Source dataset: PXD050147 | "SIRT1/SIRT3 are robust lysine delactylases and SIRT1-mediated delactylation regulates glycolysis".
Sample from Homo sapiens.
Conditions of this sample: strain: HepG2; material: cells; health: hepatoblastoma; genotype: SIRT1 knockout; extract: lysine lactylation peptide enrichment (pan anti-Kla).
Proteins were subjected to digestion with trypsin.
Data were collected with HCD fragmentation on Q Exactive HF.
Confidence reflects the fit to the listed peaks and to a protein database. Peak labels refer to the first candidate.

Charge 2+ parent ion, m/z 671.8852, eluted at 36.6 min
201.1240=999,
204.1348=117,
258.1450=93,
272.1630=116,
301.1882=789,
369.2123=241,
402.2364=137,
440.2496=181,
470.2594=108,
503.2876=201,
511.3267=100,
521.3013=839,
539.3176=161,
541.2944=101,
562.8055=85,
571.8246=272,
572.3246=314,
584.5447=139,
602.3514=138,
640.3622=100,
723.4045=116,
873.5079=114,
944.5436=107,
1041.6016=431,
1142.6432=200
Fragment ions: 201.1240 [b2+], 204.1348 [y2+], 272.1630 [AK(+72.02) internal], 301.1882 [y3+], 369.2123 [PAK(+72.02) internal], 402.2364 [y4+], 440.2496 [PAK(+72.02)A internal], 470.2594 [b5+], 503.2876 [y5+], 521.3013 [y10++], 539.3176 [PAK(+72.02)AV internal], 571.8246 [y11++], 572.3246 [y11++ iso1], 602.3514 [y6+], 723.4045 [b7-H2O+], 873.5079 [y8+], 944.5436 [y9+], 1041.6016 [y10+], 1142.6432 [y11+]
Sequences that fit:
- TVTPAK(+72.02)AVTTPGK [75%]